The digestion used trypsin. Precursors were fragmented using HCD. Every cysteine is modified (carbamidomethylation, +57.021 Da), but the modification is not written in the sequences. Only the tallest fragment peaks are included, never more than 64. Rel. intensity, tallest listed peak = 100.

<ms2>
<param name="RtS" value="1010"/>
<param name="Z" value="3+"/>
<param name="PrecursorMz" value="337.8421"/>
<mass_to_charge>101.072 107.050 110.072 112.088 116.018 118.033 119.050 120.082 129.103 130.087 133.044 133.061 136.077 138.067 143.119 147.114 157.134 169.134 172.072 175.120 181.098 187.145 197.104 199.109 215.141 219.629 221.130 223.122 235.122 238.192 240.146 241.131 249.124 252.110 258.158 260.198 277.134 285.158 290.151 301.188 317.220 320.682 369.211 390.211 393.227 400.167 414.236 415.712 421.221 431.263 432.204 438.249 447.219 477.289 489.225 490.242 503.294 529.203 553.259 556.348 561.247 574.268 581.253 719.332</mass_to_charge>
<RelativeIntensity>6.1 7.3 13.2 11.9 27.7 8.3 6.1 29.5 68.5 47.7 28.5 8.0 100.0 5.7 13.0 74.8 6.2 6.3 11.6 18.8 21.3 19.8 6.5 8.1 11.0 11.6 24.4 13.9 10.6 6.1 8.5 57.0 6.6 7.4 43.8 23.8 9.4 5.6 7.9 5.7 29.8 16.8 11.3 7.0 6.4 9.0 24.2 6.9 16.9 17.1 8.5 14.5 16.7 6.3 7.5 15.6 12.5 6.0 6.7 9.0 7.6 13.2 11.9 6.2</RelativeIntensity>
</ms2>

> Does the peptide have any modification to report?
The answer is no.

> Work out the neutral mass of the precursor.
Multiplying (m/z − 1.00728) by 3 gives a neutral mass of 1010.504 Da.

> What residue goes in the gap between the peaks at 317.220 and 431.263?
For a gap of 114.043, the match is asparagine (N), with residue mass 114.043.

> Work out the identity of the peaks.
y1 +K: 147.11
y2 +L: 260.20
y3 +G: 317.22
y4 +N: 431.26
b2 +TR: 258.16
b3 +Y: 421.22
b4 +C: 581.25
y1-18: 129.10
y1-17: 130.09
y4-17: 414.24
y5-17: 574.27
y7-17^2: 447.22
b2-18: 240.15
b2-17: 241.13
a3: 393.23
a4: 553.26
internal NG: 172.07
internal NGL: 285.16
imm R-17: 112.09
imm C(cam): 133.04
imm Y: 136.08

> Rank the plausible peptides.
TRYCNGLK
Chance of being right: 99%

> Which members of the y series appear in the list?
y1, y2, y3 and y4.